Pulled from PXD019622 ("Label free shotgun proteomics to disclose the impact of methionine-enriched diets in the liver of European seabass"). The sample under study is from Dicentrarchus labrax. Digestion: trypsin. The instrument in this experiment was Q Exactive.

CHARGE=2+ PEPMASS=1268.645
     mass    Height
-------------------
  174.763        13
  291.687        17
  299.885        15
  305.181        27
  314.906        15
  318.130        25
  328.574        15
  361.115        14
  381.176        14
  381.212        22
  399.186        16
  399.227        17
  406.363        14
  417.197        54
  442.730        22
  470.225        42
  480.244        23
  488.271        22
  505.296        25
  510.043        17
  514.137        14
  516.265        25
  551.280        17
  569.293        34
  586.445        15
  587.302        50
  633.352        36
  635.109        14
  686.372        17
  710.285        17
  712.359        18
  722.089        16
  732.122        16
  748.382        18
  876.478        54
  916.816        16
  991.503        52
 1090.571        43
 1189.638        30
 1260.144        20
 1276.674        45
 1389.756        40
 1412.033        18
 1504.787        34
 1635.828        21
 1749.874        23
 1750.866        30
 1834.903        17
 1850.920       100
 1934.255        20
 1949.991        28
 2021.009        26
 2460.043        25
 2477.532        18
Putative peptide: VSTEVAVTNMDLSVVDKDQSIGTK
P(correct): 0.99
Alternatives: nothing close
Formula: C106H182N28O41S | Monoisotopic mass: 2535.2738 Da | Share of listed intensity explained: 64% | Backbone bonds with an ion: 17 of 23 | Observed mass: 2535.275 Da
Peak labels: 305.181 (y3), 505.296 (y5), 633.352 (y6), 748.382 (y7), 876.478 (y8), 991.503 (y9), 1090.571 (y10), 1189.638 (y11), 1276.674 (y12), 1389.756 (y13), 1504.787 (y14), 1635.828 (y15), 1749.874 (y16), 1850.920 (y17), 1949.991 (y18), 2021.009 (y19), 417.197 (b4), 516.265 (b5), 587.302 (b6), 686.372 (b7), 488.271 (y5-NH3), 399.186 (b4-H2O), 569.293 (b6-H2O), 318.130 (internal-STE), 361.115 (internal-NMD), 1750.866 (y16 M+1)